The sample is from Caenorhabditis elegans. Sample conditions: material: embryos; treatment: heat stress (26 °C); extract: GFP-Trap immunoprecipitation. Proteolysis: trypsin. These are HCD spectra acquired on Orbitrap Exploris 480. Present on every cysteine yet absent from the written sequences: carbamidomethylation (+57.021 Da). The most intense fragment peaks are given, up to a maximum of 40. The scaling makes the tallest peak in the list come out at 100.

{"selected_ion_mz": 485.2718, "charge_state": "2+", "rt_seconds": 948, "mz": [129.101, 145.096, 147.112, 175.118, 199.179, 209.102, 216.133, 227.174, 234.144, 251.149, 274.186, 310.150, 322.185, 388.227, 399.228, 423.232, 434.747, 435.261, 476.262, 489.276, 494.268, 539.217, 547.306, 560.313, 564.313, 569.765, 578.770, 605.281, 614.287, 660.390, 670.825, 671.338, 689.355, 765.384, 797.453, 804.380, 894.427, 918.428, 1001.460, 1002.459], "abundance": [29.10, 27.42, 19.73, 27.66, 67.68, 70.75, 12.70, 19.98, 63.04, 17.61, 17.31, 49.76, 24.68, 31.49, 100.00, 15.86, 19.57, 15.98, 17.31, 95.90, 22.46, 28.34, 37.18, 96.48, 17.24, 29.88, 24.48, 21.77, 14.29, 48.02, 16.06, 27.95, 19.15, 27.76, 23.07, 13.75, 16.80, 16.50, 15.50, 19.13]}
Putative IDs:
- TAHLALESK: 0.99
Modifications: none | Formula: C42H72N12O14 | Monoisotopic mass: 968.5291 Da | Precursor error: -0.0 ppm | Explained intensity: 39% | Source protein: Ectopic P granules protein 2 (epg-2, Q95XR4) | Residues: 502-510 | Taxon: Caenorhabditis elegans | Stretches of unproven order: L6-E7
Peak labels:
- y1-H2O, 129.101
- a2, 145.096
- y1, 147.112
- y2-H2O, 216.133
- y2, 234.144
- b3, 310.150
- y6-NH3++, 322.185
- y7++, 399.228
- b4, 423.232
- y8++, 434.747
- b5, 494.268
- y5, 547.306
- y6, 660.390
- y7, 797.453